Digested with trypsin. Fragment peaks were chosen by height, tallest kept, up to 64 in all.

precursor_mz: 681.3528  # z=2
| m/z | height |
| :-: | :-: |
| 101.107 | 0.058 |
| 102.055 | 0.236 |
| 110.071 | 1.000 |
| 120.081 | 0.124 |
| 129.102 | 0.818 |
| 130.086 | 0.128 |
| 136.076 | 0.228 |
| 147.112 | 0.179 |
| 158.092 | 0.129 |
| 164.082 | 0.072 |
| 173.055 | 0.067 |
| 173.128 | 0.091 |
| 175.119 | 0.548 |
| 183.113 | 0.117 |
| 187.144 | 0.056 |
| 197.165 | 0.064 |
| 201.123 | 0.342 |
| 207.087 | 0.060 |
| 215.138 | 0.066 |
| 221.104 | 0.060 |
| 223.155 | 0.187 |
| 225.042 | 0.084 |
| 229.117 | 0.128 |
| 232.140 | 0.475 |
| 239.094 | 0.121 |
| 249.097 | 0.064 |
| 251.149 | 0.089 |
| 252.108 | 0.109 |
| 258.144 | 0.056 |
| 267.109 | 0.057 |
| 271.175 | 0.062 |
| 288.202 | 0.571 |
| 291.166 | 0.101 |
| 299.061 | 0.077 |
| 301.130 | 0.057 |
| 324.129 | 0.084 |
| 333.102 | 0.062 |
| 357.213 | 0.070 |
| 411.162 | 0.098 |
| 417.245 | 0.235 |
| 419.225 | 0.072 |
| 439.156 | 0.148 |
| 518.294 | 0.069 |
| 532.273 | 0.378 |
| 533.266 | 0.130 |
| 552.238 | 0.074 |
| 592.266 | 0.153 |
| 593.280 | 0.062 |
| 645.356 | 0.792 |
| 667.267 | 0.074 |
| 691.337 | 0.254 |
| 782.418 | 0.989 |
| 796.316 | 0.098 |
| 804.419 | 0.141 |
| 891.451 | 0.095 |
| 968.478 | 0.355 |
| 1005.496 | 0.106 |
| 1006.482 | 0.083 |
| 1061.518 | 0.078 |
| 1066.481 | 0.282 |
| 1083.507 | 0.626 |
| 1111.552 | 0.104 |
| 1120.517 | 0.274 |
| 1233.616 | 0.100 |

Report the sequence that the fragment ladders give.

The precursor's neutral mass is 1360.691 Da, given m/z 681.3528 and charge 2+.

Take water plus a proton (19.018) as the start and read the y series from the C-terminus:
y1 175.119: +156.101 = R
y2 232.140: +57.021 = G
y? 592.266: +360.126 = a stretch that the mass alone does not identify
y? 691.337: +99.071 = V
y? 804.419: +113.082 = L/I
y? 891.451: +87.032 = S
y? 1005.496: +114.045 = N
y? 1120.517: +115.021 = D
y? 1233.616: +113.099 = L/I
The whole peptide (MH+) lies 128.08 above the last y ion, matching K

These singly charged ions give only part of the sequence: KLDNSLV<360.126>GR. L = Leu or Ile.

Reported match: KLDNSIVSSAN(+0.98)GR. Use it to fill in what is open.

360.126 = SSAN(+0.98) (calculated 360.128)
Its calculated mass is 1360.695 Da, and the precursor gives 1360.691.

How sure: very strong
Explained peaks: a1+ = 101.107; y1-NH3+ = 158.092; y1+ = 175.119; y2+ = 232.140; b3+ = 357.213; y6+ = 592.266; y7+ = 691.337; y8+ = 804.419; y9+ = 891.451; y10+ = 1005.496; y11+ = 1120.517; y12+ = 1233.616